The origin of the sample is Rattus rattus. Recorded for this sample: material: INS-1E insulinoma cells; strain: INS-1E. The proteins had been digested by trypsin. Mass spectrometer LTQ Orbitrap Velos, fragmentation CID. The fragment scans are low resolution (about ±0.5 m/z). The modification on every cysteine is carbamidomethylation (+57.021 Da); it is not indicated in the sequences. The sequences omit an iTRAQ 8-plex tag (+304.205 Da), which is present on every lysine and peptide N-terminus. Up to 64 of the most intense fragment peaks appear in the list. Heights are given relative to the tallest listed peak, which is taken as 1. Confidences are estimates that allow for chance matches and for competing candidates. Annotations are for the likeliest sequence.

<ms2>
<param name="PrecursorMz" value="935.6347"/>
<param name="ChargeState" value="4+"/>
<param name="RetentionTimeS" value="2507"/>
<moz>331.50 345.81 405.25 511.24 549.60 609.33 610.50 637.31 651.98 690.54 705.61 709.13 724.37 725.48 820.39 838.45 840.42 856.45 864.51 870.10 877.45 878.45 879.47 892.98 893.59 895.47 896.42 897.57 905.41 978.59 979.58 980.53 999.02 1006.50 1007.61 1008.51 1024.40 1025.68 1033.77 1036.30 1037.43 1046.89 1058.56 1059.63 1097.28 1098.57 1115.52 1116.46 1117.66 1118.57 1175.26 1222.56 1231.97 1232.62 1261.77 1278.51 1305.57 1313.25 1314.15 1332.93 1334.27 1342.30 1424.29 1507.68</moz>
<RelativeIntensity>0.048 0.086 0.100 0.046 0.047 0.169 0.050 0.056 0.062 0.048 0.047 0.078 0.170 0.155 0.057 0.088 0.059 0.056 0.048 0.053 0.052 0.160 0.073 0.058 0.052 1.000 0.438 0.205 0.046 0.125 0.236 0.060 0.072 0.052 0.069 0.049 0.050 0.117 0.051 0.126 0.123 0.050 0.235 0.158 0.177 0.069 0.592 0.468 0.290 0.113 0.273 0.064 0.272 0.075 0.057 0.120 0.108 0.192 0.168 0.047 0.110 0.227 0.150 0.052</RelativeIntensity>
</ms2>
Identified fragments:
345.81	b4^2
405.25	y3
609.33	y5
610.50	y5 iso1
651.98	b10^2
690.54	b4
709.13	b12^2
724.37	y6
820.39	y7-H2O
838.45	y7
877.45	y8-H2O
878.45	y8-NH3
879.47	y8-NH3 iso1
893.59	b6-NH3
895.47	y8
896.42	y8 iso1
1025.68	b7
1036.30	b18^2
1058.56	y9
1059.63	y9 iso1
1098.57	y10-NH3
1115.52	y10
1116.46	y10 iso1
1222.56	b21-H2O^2
1231.97	b21^2
1278.51	y11
1313.25	b22^2
Sequences that fit: {"RGGDGYDGGYGGFDDYGGYNNYGYGNDGFDDR": "near certain, 99%"}
Mods: only the fixed ones
Formula: C155[13C]7H211N44[15N]O59
Calculated mass: 3738.5099 Da
Backbone bonds with an ion: 13 of 31
Neutral mass: 3738.510 Da
Stretches of unproven order: R1-D4, G5-D7, G8-Y10, F13-G18, Y19-N21, G28-F29, D30-R32